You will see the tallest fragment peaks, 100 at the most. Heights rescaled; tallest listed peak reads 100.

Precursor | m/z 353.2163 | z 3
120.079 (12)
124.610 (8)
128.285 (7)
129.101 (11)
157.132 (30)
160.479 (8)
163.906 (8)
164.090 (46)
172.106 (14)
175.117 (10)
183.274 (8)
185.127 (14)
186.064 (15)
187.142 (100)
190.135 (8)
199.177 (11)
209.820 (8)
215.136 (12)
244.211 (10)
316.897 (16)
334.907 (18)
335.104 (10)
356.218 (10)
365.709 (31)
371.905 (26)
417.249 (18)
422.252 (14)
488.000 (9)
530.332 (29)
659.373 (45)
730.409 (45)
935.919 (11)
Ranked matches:
1) TLLAELNKR (confident, 99%)
PTMs: none
Molecular formula: C46H84N14O14
Theoretical neutral mass: 1056.6291 Da
Cleavages seen: 6 of 8
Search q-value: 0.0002
Order taken from the database: T1-L2, N7-K8
Peak annotations: 175.117: y1, 417.249: y3, 530.332: y4, 659.373: y5, 730.409: y6, 365.709: y6++, 422.252: y7++, 215.136: b2, 187.142: a2, 157.132: LA-CO internal, 185.127: LA internal

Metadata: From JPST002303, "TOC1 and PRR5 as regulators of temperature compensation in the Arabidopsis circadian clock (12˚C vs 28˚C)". The origin of the sample is Arabidopsis thaliana. Digestion of the proteins employed trypsin. The peptide ions were fragmented by HCD; the mass spectrometer was Orbitrap Exploris 480.